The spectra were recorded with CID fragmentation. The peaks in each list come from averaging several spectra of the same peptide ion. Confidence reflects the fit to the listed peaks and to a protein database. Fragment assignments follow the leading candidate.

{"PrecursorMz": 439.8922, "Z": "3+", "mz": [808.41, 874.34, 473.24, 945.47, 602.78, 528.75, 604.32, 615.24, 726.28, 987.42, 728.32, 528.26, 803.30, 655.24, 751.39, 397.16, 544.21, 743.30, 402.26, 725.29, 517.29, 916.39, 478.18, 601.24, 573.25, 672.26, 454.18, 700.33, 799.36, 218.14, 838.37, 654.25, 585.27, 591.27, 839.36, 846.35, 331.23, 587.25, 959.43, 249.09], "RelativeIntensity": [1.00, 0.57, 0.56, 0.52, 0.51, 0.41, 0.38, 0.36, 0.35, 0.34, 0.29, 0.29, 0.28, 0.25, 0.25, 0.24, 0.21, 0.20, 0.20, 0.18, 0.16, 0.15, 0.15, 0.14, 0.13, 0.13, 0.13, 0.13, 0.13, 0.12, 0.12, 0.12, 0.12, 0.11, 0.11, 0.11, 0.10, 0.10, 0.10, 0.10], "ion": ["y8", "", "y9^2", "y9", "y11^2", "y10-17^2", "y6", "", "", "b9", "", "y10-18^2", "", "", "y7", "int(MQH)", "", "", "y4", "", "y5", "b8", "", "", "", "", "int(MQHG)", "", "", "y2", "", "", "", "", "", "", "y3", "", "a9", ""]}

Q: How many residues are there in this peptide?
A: The peptide is 12 residues long.

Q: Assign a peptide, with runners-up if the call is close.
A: LMQHGFSDAIAK (confident, 99%)

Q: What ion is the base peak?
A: That's y8 at m/z 808.41, in other words the last 8 residues (GFSDAIAK), charge 1+.

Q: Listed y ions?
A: y2, y3, y4, y5, y6, y7, y8, y9 and y11.